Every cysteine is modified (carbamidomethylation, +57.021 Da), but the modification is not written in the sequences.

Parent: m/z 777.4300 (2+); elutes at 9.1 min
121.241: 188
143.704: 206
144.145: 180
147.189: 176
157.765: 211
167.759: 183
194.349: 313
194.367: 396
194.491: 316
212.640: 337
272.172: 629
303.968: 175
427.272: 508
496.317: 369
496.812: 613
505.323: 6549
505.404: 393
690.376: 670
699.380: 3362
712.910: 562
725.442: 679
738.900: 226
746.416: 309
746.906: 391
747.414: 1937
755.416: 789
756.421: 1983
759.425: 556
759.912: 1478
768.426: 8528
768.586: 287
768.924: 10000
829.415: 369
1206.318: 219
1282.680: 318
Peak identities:
y2 +PR	272.17
y6	725.44
y8++ +KR	505.32
y13++	712.91
b8	829.42
b12	1282.68
b13++ +P	690.38
y8-H2O++	496.32
y8-NH3++	496.81
parent-H2O++	768.43
parent-NH3++	768.92
Candidates, best first:
  ESAAADKRPTVRPR [high]
Modified residues: none
Formula: C64H112N24O21
Error: +1.3 ppm
Intensity explained: 66%
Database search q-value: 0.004
Taxon: Mus musculus
Observed mass: 1552.845 Da
Residues the ladder does not order: S2-D6, K7-R8, P9-R12

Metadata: Sample from Mus musculus. Proteins were proteolysed with trypsin. Instrument: Q Exactive HF, HCD.